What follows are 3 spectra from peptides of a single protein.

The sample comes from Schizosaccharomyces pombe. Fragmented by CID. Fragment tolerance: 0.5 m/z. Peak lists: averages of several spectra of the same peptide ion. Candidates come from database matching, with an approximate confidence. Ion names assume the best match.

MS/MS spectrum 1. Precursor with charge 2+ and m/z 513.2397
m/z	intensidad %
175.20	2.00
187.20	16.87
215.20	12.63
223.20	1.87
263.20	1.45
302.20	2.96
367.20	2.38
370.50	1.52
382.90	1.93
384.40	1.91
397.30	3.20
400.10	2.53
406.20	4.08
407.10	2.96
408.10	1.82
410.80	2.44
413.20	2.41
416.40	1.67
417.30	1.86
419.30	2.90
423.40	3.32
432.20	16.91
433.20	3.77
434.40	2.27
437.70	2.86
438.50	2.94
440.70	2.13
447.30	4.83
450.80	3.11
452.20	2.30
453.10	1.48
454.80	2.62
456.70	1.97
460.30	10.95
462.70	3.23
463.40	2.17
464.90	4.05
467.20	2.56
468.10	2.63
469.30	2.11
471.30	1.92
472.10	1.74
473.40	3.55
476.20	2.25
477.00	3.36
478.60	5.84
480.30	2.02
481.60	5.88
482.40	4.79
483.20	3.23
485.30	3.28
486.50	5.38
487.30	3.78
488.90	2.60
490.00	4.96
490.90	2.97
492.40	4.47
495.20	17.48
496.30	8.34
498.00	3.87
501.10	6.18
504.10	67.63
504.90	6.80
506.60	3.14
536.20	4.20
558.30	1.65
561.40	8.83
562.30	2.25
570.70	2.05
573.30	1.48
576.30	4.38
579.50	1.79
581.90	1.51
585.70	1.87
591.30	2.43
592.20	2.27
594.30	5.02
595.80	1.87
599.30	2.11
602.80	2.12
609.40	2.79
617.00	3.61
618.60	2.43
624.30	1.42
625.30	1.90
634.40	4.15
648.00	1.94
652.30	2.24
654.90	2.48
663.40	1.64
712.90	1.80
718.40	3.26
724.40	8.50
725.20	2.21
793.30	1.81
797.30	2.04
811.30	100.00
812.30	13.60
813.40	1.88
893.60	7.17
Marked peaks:
m/z 175.20: y1 +R
m/z 432.20: y3 +PC[Carbamidomethyl]
m/z 561.40: y4 +E
m/z 724.40: y5 +Y
m/z 811.30: y6 +S
m/z 215.20: b2 +TI
m/z 302.20: b3 +S
m/z 594.30: b5 +YE
m/z 447.30: b4-H2O
m/z 576.30: b5-H2O
m/z 187.20: a2
m/z 504.10: prec-H2O²⁺
m/z 433.20: y3 iso1
m/z 562.30: y4 iso1
m/z 812.30: y6 iso1
Best candidate: TISYEPC[Carbamidomethyl]R
Confidence: 99%

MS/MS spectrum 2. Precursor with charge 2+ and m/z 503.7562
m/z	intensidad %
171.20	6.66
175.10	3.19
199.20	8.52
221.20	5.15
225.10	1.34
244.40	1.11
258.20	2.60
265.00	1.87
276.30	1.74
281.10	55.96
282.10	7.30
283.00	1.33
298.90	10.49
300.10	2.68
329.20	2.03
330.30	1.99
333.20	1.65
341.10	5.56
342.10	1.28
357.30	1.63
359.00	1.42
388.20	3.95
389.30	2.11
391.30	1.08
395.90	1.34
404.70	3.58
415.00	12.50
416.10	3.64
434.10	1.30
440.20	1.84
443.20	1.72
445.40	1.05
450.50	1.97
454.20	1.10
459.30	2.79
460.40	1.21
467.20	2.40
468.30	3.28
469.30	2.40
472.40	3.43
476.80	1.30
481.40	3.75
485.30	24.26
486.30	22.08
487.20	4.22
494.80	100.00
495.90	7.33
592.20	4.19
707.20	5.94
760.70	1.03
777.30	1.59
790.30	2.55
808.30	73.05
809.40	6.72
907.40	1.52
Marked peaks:
m/z 592.20: y6
m/z 707.20: y7 +D
m/z 808.30: y8 +T
m/z 404.70: y8²⁺
m/z 199.20: b2 +VV
m/z 415.00: b4 +TD
m/z 258.20: y2-H2O
m/z 790.30: y8-H2O
m/z 171.20: a2
m/z 494.80: prec-H2O²⁺
m/z 809.40: y8 iso1
Best candidate: VVTDGTTGEK
Confidence: 99%

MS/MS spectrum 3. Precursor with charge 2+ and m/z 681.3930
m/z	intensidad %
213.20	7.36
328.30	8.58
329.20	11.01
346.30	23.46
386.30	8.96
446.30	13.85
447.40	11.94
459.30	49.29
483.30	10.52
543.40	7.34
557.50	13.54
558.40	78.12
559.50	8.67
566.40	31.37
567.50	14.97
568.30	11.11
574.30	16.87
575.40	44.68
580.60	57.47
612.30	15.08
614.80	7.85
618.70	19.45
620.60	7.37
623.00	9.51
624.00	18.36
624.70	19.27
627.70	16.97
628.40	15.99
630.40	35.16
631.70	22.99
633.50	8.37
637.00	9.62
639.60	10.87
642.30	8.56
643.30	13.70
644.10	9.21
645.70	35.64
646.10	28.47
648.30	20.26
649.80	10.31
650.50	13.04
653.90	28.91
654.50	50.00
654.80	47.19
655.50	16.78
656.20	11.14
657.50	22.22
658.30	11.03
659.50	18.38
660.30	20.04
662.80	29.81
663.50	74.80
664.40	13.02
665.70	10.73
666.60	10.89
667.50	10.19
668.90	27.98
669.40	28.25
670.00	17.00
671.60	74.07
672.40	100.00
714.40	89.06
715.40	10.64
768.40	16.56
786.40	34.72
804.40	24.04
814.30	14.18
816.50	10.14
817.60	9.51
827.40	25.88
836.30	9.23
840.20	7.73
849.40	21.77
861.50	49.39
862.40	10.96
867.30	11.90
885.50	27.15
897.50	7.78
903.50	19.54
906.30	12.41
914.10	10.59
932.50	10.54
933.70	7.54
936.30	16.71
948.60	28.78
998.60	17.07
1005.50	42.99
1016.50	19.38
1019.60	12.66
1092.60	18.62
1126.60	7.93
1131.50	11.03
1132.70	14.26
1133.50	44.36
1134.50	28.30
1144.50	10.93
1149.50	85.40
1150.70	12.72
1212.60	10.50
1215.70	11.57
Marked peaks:
m/z 346.30: y3 +QAK
m/z 459.30: y4 +I
m/z 558.40: y5 +V
m/z 657.50: y6 +V
m/z 714.40: y7 +G
m/z 861.50: y8 +F
m/z 948.60: y9 +S
m/z 1005.50: y10 +G
m/z 1092.60: y11 +S
m/z 1149.50: y12 +G
m/z 575.40: y12²⁺
m/z 213.20: b2 +VL
m/z 648.30: b7
m/z 804.40: b9 +GV
m/z 903.50: b10 +V
m/z 1016.50: b11 +I
m/z 1144.50: b12 +Q
m/z 1215.70: b13 +A
m/z 483.30: b6-H2O
m/z 630.40: b7-H2O
m/z 786.40: b9-H2O
m/z 885.50: b10-H2O
m/z 998.60: b11-H2O
m/z 1126.60: b12-H2O
m/z 386.30: a5
m/z 329.20: a4 or y3-NH3
m/z 672.40: prec-H2O²⁺
m/z 559.50: y5 iso1
m/z 715.40: y7 iso1
m/z 862.40: y8 iso1
m/z 1150.70: y12 iso1
Best candidate: VLGSGSFGVVIQAK
Confidence: 99%

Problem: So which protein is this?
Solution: Protein kinase gsk31 (gsk31, Q9URT9).

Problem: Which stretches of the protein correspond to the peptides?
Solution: VVTDGTTGEK (11-20), TISYEPCR (22-29), VLGSGSFGVVIQAK (30-43).

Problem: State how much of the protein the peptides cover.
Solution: The peptides cover 32 of the 381 residues, i.e. 8%.